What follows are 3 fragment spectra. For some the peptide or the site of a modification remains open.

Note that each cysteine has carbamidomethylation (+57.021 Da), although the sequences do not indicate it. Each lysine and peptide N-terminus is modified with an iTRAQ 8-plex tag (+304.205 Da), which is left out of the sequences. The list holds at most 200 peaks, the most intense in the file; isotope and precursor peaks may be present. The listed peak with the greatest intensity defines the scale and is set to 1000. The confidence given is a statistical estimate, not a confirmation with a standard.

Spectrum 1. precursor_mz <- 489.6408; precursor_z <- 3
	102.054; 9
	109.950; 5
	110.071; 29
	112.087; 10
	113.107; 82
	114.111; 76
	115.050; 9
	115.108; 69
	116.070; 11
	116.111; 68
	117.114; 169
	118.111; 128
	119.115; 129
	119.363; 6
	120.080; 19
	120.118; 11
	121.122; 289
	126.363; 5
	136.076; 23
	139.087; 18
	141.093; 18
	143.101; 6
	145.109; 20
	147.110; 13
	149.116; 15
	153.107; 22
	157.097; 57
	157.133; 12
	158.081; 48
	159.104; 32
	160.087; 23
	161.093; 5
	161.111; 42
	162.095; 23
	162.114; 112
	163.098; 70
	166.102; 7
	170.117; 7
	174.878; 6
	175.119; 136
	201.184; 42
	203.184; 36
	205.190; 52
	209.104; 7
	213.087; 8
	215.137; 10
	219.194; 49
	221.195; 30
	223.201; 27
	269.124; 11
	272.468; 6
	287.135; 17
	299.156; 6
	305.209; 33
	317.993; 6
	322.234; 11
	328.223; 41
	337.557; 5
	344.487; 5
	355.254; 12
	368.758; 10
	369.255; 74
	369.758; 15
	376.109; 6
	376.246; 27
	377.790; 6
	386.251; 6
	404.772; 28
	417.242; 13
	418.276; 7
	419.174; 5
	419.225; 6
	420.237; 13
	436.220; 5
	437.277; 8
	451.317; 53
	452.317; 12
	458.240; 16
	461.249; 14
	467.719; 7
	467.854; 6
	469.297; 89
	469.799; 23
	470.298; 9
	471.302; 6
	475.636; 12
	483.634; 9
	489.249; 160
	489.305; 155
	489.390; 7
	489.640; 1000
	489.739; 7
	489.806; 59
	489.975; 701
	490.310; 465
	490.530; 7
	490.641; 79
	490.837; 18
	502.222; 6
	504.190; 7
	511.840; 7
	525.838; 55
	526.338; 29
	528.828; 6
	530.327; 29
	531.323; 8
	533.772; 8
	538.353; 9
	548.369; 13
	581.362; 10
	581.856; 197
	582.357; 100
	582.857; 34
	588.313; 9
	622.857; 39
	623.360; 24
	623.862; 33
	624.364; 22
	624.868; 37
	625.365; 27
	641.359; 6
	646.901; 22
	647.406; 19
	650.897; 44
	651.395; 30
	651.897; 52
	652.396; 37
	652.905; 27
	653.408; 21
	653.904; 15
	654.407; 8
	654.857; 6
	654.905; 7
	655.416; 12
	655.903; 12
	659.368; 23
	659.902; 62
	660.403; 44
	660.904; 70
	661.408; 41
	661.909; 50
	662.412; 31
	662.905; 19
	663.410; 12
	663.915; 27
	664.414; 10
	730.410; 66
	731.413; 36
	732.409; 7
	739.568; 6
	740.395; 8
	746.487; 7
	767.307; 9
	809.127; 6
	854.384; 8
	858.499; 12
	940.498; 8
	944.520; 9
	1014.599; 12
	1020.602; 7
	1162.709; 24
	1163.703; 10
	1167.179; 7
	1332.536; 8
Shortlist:
* KAELIER 45%
* KAEILER 25%
Peak annotations, assuming the first: y1 = 175.12 | y3 = 417.24 | y4 = 530.33 | y5 = 659.37 | y6 = 730.41 | b1++ = 369.26 | b2++ = 404.77 | b3++ = 469.30 | b4++ = 525.84 | b6++ = 646.90 | y2-NH3 = 287.14 | y5-H2O = 641.36 | parent-H2O+++ = 483.63 | parent+++ = 489.64 | Imm-E = 102.05 | Imm-R-NH3 = 112.09 | cleaved tag = 305.21 | tag reporter = 113.11 | tag reporter = 114.11 | tag reporter = 115.11 | tag reporter = 116.11 | tag reporter = 117.11 | tag reporter = 118.11 | tag reporter = 119.12 | tag reporter = 120.12 | tag reporter = 121.12 | b1++ 13C = 369.76 | b3++ 13C = 469.80 | b3++ 13C2 = 470.30 | parent+++ 13C = 489.98 | parent+++ 13C2 = 490.31 | parent+++ 13C3 = 490.64 | b4++ 13C = 526.34 | b6++ 13C = 647.41 | y6 13C = 731.41

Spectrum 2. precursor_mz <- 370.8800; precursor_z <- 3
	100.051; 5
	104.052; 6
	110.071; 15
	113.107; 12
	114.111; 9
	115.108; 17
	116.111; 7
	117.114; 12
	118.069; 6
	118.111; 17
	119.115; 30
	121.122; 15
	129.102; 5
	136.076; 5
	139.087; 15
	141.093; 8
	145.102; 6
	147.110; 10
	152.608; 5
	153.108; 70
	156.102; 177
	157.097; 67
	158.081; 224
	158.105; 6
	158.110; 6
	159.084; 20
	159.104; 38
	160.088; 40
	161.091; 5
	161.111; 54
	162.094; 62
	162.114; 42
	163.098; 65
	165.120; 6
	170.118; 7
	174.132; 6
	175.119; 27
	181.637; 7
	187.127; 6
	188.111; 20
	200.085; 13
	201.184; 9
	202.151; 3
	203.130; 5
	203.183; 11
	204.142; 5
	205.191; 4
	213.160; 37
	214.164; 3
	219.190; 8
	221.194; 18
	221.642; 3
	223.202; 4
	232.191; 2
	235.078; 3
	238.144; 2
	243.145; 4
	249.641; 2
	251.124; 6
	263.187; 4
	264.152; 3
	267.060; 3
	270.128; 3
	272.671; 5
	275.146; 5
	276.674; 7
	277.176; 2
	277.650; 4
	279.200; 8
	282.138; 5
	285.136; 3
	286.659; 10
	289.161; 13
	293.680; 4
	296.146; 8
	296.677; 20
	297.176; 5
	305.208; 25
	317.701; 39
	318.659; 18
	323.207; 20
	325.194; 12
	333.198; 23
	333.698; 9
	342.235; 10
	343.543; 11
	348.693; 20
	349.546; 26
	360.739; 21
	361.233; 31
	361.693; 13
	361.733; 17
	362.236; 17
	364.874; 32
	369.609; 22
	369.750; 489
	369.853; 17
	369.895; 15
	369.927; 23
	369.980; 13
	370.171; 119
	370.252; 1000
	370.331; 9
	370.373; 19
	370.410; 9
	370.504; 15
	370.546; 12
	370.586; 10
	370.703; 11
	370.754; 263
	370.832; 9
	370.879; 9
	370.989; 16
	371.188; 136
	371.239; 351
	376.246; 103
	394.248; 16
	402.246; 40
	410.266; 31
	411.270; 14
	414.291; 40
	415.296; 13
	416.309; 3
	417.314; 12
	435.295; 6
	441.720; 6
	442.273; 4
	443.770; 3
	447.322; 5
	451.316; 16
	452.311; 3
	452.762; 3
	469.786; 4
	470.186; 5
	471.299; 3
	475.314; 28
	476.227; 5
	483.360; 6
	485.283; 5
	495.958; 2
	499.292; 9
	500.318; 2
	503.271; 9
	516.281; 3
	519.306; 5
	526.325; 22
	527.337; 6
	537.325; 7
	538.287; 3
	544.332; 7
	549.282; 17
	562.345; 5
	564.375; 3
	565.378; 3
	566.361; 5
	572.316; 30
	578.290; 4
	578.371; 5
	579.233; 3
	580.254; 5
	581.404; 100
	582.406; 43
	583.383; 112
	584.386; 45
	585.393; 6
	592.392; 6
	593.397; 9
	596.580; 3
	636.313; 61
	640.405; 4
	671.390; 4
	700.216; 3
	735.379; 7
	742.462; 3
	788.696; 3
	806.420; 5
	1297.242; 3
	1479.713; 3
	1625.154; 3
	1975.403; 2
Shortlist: unassigned

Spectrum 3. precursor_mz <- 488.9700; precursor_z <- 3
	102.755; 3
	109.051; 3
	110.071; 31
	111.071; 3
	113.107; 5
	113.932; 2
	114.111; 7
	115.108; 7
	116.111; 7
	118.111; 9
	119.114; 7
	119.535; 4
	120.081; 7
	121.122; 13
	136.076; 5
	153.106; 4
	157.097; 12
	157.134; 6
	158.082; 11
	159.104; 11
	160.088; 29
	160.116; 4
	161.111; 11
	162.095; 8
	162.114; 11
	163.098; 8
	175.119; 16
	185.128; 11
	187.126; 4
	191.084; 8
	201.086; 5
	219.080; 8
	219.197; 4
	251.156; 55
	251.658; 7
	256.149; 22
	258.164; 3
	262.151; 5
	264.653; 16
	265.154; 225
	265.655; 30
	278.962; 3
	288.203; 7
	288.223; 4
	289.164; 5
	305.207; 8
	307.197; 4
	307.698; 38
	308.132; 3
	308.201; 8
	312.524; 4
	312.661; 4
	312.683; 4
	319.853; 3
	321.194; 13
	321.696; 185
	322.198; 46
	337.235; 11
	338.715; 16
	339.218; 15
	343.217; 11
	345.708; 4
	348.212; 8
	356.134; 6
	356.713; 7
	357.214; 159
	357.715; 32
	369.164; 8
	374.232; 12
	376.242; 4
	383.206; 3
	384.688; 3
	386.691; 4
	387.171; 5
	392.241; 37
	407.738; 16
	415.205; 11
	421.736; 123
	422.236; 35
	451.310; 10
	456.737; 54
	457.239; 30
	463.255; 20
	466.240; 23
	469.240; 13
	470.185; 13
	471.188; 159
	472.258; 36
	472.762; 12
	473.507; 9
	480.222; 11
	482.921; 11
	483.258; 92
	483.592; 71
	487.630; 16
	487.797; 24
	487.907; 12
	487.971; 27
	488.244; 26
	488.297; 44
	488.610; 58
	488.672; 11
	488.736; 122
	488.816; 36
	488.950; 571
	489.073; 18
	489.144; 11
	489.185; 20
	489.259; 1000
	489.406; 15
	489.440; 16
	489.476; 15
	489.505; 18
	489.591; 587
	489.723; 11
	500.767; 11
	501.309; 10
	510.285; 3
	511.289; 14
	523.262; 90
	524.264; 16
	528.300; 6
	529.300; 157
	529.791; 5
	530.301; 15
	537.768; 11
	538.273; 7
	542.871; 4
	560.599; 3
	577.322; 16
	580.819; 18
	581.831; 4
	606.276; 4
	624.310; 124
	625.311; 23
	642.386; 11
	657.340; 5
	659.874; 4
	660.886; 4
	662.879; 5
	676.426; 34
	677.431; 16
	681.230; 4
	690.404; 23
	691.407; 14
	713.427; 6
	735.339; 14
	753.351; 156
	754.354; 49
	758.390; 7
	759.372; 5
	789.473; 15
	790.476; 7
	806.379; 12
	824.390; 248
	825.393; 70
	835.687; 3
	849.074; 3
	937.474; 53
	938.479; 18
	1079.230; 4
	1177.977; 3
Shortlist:
* SGQIVPQK 35%
Peak annotations: y1 = 451.31 | y3 = 676.43 | y3++ = 338.72 | b1 = 392.24 | b3 = 577.32 | b4 = 690.40 | b5 = 789.47 | tag reporter = 113.11 | tag reporter = 114.11 | tag reporter = 115.11 | tag reporter = 116.11 | tag reporter = 118.11 | tag reporter = 119.11 | tag reporter = 121.12 | y3 13C = 677.43 | b4 13C = 691.41 | b5 13C = 790.48

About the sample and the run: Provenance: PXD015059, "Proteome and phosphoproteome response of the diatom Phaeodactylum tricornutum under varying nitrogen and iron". Biological source: Phaeodactylum tricornutum. Enzyme: trypsin. Instrument: LTQ Orbitrap Velos.